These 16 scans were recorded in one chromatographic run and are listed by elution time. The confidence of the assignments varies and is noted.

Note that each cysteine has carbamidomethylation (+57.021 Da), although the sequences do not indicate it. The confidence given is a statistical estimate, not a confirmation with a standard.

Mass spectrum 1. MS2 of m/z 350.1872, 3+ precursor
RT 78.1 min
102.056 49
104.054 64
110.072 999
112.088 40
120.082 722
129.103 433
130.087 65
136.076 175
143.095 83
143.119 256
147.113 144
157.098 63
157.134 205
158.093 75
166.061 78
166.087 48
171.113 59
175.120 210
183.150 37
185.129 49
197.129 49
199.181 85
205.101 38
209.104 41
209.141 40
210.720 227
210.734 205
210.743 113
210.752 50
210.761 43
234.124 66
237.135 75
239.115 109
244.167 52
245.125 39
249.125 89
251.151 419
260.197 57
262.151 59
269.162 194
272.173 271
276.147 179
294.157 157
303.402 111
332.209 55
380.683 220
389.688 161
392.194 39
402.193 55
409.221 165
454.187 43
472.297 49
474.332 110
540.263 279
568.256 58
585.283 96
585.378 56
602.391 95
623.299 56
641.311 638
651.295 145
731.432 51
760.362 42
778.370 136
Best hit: LGVHTMFSR selected as M+1
Probability correct: 99%
Formula: C46H74N14O12S; Neutral mass: 1047.540 Da (M+1 peak)
Assigned peaks:
110.072 → imm(H)
120.082 → imm(F)
641.311 → y5
129.103 → internal-GV-CO
540.263 → y4
143.119 → a2
380.683 → y6-H2O²⁺
175.120 → y1
409.221 → y3
389.688 → y6²⁺
294.157 → internal-GVH
778.370 → y6
239.115 → internal-HT
158.093 → y1-NH3
237.135 → internal-VH
104.054 → imm(M)
157.098 → internal-GV
262.151 → y2
171.113 → b2
623.299 → y5-H2O
760.362 → y6-H2O
209.141 → internal-VH-CO
112.088 → imm(R-NH3)
245.125 → y2-NH3
392.194 → y3-NH3

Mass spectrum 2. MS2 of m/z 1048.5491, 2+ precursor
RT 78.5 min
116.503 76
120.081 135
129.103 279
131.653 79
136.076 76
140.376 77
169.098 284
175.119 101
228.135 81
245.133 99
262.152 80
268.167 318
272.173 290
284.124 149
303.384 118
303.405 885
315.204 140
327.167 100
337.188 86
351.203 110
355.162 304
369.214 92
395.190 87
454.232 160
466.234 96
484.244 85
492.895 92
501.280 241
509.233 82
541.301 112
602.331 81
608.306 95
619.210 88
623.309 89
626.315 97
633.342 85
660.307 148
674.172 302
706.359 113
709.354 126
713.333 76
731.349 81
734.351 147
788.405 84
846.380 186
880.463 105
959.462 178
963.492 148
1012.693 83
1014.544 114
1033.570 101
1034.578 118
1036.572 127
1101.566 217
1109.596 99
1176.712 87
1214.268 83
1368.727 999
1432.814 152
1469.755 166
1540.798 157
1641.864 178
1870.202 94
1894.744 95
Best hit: DAPAVTATPAVSQVNATPAASR selected as M+1
Probability correct: 99%
Formula: C88H147N27O32; Neutral mass: 2095.084 Da (M+1 peak)
Assigned peaks:
1368.727 → y14
268.167 → internal-PAV
355.162 → b4
501.280 → y5
1101.566 → y11
1641.864 → y17
1469.755 → y15
454.232 → b5
1540.798 → y16
284.124 → b3
709.354 → b8-H2O
1014.544 → y10
541.301 → internal-PAVTAT
175.119 → y1
327.167 → a4
626.315 → b7
608.306 → b7-H2O
369.214 → internal-PAVT
602.331 → y6
262.152 → y2

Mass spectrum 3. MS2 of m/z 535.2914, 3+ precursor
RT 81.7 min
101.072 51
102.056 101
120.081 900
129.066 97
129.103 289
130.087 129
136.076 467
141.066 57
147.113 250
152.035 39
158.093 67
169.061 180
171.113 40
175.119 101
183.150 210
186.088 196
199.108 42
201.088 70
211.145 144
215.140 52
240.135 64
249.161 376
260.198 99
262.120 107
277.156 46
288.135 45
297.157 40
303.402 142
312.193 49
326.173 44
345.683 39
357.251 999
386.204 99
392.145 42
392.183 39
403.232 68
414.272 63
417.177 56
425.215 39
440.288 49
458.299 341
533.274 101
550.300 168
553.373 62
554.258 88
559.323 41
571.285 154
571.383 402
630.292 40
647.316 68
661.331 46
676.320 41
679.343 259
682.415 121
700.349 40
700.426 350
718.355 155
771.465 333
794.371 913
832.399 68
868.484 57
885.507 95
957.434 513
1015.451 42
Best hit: GQKEGAFNAEITPIK selected as M+1
Probability correct: 99%
Formula: C71H115N19O23; Neutral mass: 1602.852 Da (M+1 peak)
Assigned peaks:
357.251 → y3
120.081 → imm(F)
571.383 → y5
700.426 → y6
458.299 → y4
771.465 → y7
129.103 → y1-H2O
147.113 → y1
183.150 → internal-PI-CO
186.088 → b2
169.061 → b2-NH3
718.355 → b7
571.285 → b6
211.145 → internal-PI
130.087 → y1-NH3
682.415 → y6-H2O
262.120 → internal-FN
102.056 → imm(E)
260.198 → y2
386.204 → internal-QKE
129.066 → internal-GA
885.507 → y8
554.258 → b6-NH3
201.088 → internal-AE
832.399 → b8
158.093 → a2
553.373 → y5-H2O
868.484 → y8-NH3
215.140 → internal-IT
101.072 → imm(Q)
312.193 → internal-ITP
440.288 → y4-H2O
199.108 → internal-TP
1015.451 → b10-NH3
297.157 → b3-NH3
171.113 → internal-TP-CO
700.349 → b7-H2O
425.215 → b4-H2O

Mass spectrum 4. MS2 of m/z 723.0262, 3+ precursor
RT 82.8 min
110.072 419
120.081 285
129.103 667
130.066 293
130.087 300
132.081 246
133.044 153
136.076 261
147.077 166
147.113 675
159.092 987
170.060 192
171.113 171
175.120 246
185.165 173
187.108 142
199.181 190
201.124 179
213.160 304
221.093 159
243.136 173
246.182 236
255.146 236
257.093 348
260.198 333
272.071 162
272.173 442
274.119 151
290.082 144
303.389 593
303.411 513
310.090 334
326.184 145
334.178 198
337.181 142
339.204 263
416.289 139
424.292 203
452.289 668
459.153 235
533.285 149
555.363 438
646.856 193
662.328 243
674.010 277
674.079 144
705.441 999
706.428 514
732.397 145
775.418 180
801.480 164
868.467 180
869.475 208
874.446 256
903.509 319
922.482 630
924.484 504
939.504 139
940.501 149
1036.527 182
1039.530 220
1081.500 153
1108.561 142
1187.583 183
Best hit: WSSDVETSDGTSIKQEGVLK selected as M+1
Probability correct: 90%
Formula: C92H148N24O36; Neutral mass: 2166.057 Da (M+1 peak)
Assigned peaks:
159.092 → imm(W)
147.113 → y1
129.103 → y1-H2O
260.198 → y2
130.087 → y1-NH3
801.480 → y7
274.119 → b2
416.289 → y4

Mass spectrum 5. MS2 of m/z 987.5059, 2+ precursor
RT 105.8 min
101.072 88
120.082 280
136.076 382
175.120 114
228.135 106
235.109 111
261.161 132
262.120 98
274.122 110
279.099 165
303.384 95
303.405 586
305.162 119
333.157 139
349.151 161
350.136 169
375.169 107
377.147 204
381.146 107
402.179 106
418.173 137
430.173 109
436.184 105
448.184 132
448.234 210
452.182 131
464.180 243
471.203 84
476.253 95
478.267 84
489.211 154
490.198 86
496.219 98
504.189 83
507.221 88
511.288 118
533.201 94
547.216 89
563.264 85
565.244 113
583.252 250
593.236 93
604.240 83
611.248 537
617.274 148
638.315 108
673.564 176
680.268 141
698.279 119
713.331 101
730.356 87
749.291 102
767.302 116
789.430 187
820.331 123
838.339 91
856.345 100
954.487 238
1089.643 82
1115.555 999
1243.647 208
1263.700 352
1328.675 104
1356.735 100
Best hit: ICTNQLKPNDLIDCIR selected as M+1
Probability correct: 99%
Formula: C82H141N25O27S2; Neutral mass: 1972.997 Da (M+1 peak)
Assigned peaks:
1115.555 → y9
448.234 → y3
1243.647 → y10
789.430 → y6
489.211 → b4
617.274 → b5
175.120 → y1
274.122 → b2
375.169 → b3
713.331 → b6-NH3
1356.735 → y11
101.072 → imm(Q)
730.356 → b6
563.264 → y4
471.203 → b4-H2O
504.189 → internal-CTNQ

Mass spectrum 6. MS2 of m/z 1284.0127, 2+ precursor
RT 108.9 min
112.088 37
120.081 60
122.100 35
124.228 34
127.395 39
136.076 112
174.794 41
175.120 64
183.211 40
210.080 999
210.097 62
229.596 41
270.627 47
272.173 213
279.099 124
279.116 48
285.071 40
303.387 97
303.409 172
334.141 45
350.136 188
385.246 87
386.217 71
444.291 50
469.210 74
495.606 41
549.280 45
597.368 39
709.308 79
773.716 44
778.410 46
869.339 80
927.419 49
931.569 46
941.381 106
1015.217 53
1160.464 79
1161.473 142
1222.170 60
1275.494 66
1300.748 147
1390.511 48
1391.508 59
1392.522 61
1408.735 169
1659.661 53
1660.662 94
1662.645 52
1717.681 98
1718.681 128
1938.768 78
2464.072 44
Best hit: YDAFMGYGPATDDGYACCYNPR selected as M+3
Probability correct: 99%
Formula: C111H150N28O37S3; Neutral mass: 2566.011 Da (M+3 peak)
Assigned peaks:
272.173 → y2
350.136 → b3
1161.473 → y9 13C
279.099 → b2
136.076 → imm(Y)
1660.662 → y14 13C
869.339 → y6
1160.464 → y9
709.308 → y5
386.217 → y3
1275.494 → y10
175.120 → y1
1392.522 → y11 13C2
120.081 → imm(F)
1391.508 → y11 13C
1659.661 → y14
1390.511 → y11
549.280 → y4
334.141 → internal-DAF
112.088 → imm(R-NH3)

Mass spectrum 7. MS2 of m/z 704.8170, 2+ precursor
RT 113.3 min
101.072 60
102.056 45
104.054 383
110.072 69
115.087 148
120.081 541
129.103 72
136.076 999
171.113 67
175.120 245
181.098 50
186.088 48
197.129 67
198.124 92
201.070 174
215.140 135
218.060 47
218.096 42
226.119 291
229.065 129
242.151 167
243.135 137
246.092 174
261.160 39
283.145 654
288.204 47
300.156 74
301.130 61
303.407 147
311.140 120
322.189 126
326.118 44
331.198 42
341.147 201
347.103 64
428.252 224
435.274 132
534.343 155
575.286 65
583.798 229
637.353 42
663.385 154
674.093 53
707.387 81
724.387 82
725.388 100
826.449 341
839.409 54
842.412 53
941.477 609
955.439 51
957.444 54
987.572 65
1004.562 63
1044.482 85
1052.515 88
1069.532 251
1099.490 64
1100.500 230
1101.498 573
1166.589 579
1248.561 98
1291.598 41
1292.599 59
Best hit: YFGSDDSFAMIR
Probability correct: 80%
Neutral mass: 1407.619 Da
Assigned peaks:
136.076 → imm(Y)
283.145 → a2
120.081 → imm(F)
104.054 → imm(M)
175.120 → y1
311.140 → b2
724.387 → y6
839.409 → y7
288.204 → y2
637.353 → y5

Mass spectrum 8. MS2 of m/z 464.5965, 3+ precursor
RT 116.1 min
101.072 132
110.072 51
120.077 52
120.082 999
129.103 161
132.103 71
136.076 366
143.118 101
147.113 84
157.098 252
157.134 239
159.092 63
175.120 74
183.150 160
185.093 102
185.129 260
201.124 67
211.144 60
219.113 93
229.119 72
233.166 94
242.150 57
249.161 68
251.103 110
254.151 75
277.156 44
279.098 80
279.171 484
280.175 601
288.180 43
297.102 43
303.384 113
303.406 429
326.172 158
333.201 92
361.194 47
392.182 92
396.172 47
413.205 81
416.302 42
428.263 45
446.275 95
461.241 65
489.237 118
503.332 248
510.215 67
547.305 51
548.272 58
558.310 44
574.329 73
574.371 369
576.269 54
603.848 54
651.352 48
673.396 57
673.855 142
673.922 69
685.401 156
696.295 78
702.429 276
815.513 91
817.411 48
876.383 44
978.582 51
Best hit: SPLDYLQASLRK selected as M+1
Probability correct: 99%
Formula: C62H103N17O19; Neutral mass: 1390.768 Da (M+1 peak)
Assigned peaks:
279.171 → y5-NH3²⁺
574.371 → y5
136.076 → imm(Y)
702.429 → y6
157.098 → a2
503.332 → y4
129.103 → y1-H2O
326.172 → internal-PLD
685.401 → y6-NH3
101.072 → imm(Q)
489.237 → internal-PLDY
185.093 → b2
392.182 → internal-LDY
815.513 → y7
147.113 → y1
413.205 → b4
548.272 → a5
576.269 → b5
603.848 → y10²⁺
978.582 → y8
547.305 → y9²⁺
817.411 → b7
428.263 → internal-ASLR
416.302 → y3

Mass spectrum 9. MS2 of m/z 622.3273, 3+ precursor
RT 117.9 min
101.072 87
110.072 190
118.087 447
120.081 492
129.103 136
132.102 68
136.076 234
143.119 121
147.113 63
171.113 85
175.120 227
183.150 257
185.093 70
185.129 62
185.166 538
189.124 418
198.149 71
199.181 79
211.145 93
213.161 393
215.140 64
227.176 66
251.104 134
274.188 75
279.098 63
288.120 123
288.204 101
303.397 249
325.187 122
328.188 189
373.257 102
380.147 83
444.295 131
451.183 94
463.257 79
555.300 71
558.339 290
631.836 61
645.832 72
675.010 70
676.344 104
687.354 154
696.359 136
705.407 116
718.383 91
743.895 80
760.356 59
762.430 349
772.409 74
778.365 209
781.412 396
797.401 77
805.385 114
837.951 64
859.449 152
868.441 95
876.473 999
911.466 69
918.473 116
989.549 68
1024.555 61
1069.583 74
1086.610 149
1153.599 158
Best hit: IVDYTADPINGFNAVVR selected as M+1
Probability correct: 99%
Formula: C84H130N22O26; Neutral mass: 1863.960 Da (M+1 peak)
Assigned peaks:
876.473 → y8
185.166 → a2
120.081 → imm(F)
213.161 → b2
762.430 → y7
558.339 → y5
183.150 → internal-PI-CO
136.076 → imm(Y)
175.120 → y1
778.365 → b7
328.188 → b3
859.449 → y8-NH3
1086.610 → y10
251.104 → internal-DY-CO
444.295 → y4
288.120 → internal-TAD
325.187 → internal-PIN
143.119 → internal-AV-CO
705.407 → y6
373.257 → y3
451.183 → internal-DYTA
211.145 → internal-PI
171.113 → internal-AV
380.147 → internal-DYT
274.188 → y2
1069.583 → y10-NH3
989.549 → y9
279.098 → internal-DY
760.356 → b7-H2O

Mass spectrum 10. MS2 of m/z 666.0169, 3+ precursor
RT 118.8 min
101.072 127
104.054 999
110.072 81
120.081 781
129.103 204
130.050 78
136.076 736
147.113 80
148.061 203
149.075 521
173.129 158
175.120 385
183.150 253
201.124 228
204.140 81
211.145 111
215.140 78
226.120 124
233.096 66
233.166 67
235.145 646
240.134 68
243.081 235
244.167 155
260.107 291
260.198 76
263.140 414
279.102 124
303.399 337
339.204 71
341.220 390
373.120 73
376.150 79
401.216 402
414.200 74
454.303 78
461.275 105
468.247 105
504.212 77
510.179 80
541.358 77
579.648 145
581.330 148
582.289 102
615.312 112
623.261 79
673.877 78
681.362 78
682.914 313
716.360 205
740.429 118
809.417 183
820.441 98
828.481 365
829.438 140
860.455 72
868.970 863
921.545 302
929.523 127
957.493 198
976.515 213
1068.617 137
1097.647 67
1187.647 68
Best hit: MQPCDHIIEIAFPLRR
Probability correct: 90%
Formula: C88H142N26O23S2; Precursor error: +5.3 ppm; Neutral mass: 1995.029 Da
Assigned peaks:
104.054 → imm(M)
868.970 → y14²⁺
120.081 → imm(F)
175.120 → y1
682.914 → y11²⁺
260.107 → b2
243.081 → b2-NH3
579.648 → y14³⁺
101.072 → imm(Q)
740.429 → y12²⁺
820.441 → y13²⁺
110.072 → imm(H)
510.179 → internal-PCDH
623.261 → internal-PCDHI
541.358 → y4
373.120 → internal-PCD
860.455 → y14-NH3²⁺
1097.647 → y9-NH3

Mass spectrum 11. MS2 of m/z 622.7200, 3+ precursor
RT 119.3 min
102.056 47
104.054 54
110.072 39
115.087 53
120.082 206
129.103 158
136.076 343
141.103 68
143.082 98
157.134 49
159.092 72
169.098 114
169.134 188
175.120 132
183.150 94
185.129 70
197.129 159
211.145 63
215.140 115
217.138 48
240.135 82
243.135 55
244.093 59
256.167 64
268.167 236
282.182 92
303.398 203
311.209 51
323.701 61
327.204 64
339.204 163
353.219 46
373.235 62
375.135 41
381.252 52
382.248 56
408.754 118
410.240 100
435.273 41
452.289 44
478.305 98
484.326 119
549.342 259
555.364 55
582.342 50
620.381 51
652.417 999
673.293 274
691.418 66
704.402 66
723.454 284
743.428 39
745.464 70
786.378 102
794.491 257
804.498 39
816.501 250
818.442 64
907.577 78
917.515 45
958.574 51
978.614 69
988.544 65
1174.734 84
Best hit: AAPVAPIAPVALAAPAPIVR selected as M+1
Probability correct: 99%
Formula: C88H149N23O21; Neutral mass: 1865.138 Da (M+1 peak)
Assigned peaks:
652.417 → y6
723.454 → y7
549.342 → internal-PVAPIA
794.491 → y8
268.167 → internal-APV
339.204 → b4
175.120 → y1
484.326 → y4
410.240 → b5
143.082 → b2
478.305 → internal-PVAPI
282.182 → internal-API
1174.734 → y12
240.135 → b3
907.577 → y9
978.614 → y10
691.418 → b8
327.204 → internal-ALAA
256.167 → internal-ALA
382.248 → a5
555.364 → y5
115.087 → a2
381.252 → internal-VAPI
311.209 → a4
958.574 → b11
620.381 → b7
353.219 → internal-APIA
452.289 → internal-PVALA

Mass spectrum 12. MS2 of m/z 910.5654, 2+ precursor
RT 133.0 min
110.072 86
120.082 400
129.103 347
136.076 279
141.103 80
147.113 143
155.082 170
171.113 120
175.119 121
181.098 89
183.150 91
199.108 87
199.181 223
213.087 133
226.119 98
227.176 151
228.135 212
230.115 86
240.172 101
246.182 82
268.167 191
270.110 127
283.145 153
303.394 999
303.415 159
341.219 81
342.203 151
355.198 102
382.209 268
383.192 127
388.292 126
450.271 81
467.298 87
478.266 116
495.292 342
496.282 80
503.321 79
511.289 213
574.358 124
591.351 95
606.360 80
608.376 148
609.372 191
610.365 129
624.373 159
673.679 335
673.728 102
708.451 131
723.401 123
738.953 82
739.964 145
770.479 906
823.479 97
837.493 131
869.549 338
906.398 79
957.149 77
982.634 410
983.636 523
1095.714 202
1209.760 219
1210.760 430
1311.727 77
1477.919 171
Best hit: ILDPGLNILVPVADKIK selected as M+2
Probability correct: 99%
Formula: C85H148N20O23; Neutral mass: 1819.116 Da (M+2 peak)
Assigned peaks:
770.479 → y7
983.636 → y9 13C
1210.760 → y11 13C
982.634 → y9
129.103 → y1-H2O
495.292 → internal-PGLNI
869.549 → y8
382.209 → internal-PGLN
199.181 → a2
1209.760 → y11
511.289 → internal-PVADK
1095.714 → y10
268.167 → internal-PGL
624.373 → internal-PVADKI
227.176 → b2
342.203 → b3
608.376 → internal-PGLNIL
147.113 → y1
270.110 → internal-DPG
383.192 → internal-LDPG
388.292 → y3
574.358 → y5
723.401 → b7
478.266 → b5-H2O
591.351 → b6-H2O
341.219 → internal-LNI
496.282 → b5
503.321 → y4

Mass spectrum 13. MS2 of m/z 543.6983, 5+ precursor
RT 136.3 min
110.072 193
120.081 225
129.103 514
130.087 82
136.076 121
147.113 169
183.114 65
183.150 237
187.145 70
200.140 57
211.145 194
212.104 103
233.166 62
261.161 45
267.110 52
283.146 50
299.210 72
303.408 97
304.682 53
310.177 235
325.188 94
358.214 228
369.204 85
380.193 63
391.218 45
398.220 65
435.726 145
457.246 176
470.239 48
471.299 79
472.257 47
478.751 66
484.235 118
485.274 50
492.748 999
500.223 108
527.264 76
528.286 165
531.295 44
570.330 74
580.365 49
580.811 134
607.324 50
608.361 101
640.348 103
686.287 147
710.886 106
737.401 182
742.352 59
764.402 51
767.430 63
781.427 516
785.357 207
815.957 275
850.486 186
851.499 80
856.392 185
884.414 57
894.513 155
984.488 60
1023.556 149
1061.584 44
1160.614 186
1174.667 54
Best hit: KAVADGRGDNVPIFLHEIPNLFYK selected as M+1
Probability correct: 99%
Formula: C126H193N33O34; Neutral mass: 2713.455 Da (M+1 peak)
Assigned peaks:
492.748 → b10²⁺
781.427 → y6
129.103 → y1-H2O
815.957 → y13²⁺
183.150 → internal-PI-CO
310.177 → y2
358.214 → internal-PIF
120.081 → imm(F)
211.145 → internal-PI
110.072 → imm(H)
1160.614 → y9
737.401 → b8-H2O
457.246 → y3
147.113 → y1
894.513 → y7
1023.556 → y8
435.726 → b9²⁺
580.811 → y9²⁺
136.076 → imm(Y)
484.235 → b10-NH3²⁺
710.886 → y11²⁺
212.104 → internal-PN
608.361 → internal-PIFLH
325.188 → internal-IPN
369.204 → b8-H2O²⁺
130.087 → y1-NH3
471.299 → internal-PIFL
527.264 → internal-FLHE
570.330 → y4
299.210 → b3
183.114 → b2-NH3
398.220 → internal-FLH
380.193 → internal-LHE
767.430 → y12²⁺
233.166 → internal-IF-CO
984.488 → b10
200.140 → b2
267.110 → internal-HE
764.402 → y6-NH3
607.324 → b17³⁺
485.274 → b5
472.257 → internal-PNLF
391.218 → y6²⁺
261.161 → internal-IF

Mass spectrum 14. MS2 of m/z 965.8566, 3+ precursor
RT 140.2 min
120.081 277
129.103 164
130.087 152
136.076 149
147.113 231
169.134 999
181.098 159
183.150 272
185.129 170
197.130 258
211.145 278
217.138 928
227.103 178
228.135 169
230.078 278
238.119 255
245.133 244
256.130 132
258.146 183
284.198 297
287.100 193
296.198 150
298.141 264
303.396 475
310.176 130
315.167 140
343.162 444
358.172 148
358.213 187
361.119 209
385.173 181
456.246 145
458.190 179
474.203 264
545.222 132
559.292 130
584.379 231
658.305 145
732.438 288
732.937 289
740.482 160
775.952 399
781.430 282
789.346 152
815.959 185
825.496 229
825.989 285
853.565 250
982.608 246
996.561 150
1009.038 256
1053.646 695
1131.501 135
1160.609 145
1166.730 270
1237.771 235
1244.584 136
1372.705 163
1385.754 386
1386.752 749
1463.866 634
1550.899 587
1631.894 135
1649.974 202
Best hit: LMGGDLDSLDNLVSPEAIAELRPVIQK selected as M+2
Probability correct: 99%
Formula: C126H213N33O42S; Neutral mass: 2894.548 Da (M+2 peak)
Assigned peaks:
169.134 → internal-PV-CO
217.138 → a2
1053.646 → y9
1463.866 → y13
1550.899 → y14
343.162 → internal-LDN
775.952 → y14²⁺
732.937 → y13²⁺ 13C
732.438 → y13²⁺
230.078 → internal-DN
1166.730 → y10
298.141 → internal-PEA
474.203 → b5
197.130 → internal-PV
853.565 → y7
982.608 → y8
245.133 → b2
1237.771 → y11
584.379 → y5
147.113 → y1
361.119 → internal-MGGD
1649.974 → y15
258.146 → y2-NH3
385.173 → internal-SPEA
227.103 → internal-PE
185.129 → internal-AI
228.135 → internal-NL
129.103 → y1-H2O
740.482 → y6
789.346 → b8
130.087 → y1-NH3
996.561 → y18²⁺
456.246 → internal-LDNL
1244.584 → b12
1131.501 → b11

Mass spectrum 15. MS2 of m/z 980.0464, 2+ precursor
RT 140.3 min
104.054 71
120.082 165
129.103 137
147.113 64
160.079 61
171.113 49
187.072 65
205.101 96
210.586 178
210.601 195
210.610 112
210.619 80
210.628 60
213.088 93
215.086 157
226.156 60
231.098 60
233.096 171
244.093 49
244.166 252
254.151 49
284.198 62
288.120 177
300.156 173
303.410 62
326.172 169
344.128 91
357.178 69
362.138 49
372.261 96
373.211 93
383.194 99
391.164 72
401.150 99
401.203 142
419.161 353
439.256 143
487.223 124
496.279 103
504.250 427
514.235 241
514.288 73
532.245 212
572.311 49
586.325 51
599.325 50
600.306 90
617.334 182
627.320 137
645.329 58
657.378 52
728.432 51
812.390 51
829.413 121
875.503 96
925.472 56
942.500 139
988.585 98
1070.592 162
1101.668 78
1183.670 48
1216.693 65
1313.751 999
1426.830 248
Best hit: MTEGILPDILFNELKPK selected as M+1
Probability correct: 99%
Formula: C90H148N20O26S; Neutral mass: 1958.078 Da (M+1 peak)
Assigned peaks:
1313.751 → y11
504.250 → a5
419.161 → b4
244.166 → y2
1426.830 → y12
514.235 → b5-H2O
532.245 → b5
617.334 → a6
288.120 → internal-TEG
300.156 → internal-EGI
233.096 → b2
326.172 → internal-LPD
120.082 → imm(F)
215.086 → b2-H2O
439.256 → internal-ILPD
401.203 → internal-TEGI
627.320 → b6-H2O
129.103 → y1-H2O
401.150 → b4-H2O
988.585 → y8
372.261 → y3
875.503 → y7
205.101 → a2
213.088 → internal-PD
344.128 → b3-H2O
1101.668 → y9
391.164 → a4
104.054 → imm(M)
357.178 → internal-NEL
187.072 → internal-EG
1216.693 → y10
147.113 → y1
284.198 → internal-GIL
226.156 → y2-H2O
231.098 → internal-TE
645.329 → b6
657.378 → y11²⁺
728.432 → y6
586.325 → internal-PDILF
362.138 → b3
171.113 → internal-GI
244.093 → internal-NE

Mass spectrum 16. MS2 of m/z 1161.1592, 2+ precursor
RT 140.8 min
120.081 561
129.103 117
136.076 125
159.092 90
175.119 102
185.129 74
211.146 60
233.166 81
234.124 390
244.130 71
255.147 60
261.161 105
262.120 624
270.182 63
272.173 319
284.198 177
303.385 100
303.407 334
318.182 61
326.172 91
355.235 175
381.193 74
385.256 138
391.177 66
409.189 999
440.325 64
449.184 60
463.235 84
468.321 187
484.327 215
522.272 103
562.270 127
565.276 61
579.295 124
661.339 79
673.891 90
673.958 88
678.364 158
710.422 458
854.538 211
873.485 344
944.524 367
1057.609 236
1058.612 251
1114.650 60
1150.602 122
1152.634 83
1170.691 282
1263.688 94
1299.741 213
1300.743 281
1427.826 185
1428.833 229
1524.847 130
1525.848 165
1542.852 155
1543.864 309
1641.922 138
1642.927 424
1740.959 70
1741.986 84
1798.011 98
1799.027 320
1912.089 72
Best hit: NFFIGVVDKELLAYPEVIPR selected as M+2
Probability correct: 90%
Formula: C111H171N25O29; Neutral mass: 2320.304 Da (M+2 peak)
Assigned peaks:
409.189 → b3
262.120 → b2
120.081 → imm(F)
710.422 → y6
1642.927 → y14 13C
234.124 → a2
944.524 → y8
873.485 → y7
1799.027 → y16 13C
272.173 → y2
1543.864 → y13 13C
1170.691 → y10
1300.743 → y11 13C
1058.612 → y9 13C
1057.609 → y9
1428.833 → y12 13C
484.327 → y4
1299.741 → y11
1427.826 → y12
1525.848 → y13-NH3
678.364 → b6
1542.852 → y13
385.256 → y3
1641.922 → y14
1524.847 → y13-H2O
562.270 → b5-NH3
136.076 → imm(Y)
579.295 → b5
261.161 → internal-FI
522.272 → b4
175.119 → y1
1798.011 → y16
326.172 → internal-PEV
233.166 → internal-FI-CO
661.339 → b6-NH3
185.129 → internal-LA
381.193 → a3
244.130 → internal-DK
391.177 → b3-H2O
270.182 → internal-IGV
318.182 → internal-FIG
255.147 → y2-NH3
211.146 → internal-IP

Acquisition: Organism(s): Drosophila melanogaster. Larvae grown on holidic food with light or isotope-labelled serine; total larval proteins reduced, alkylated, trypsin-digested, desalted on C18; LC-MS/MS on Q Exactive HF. The protein sample was treated with trypsin for digestion. Precursor fragmentation: HCD.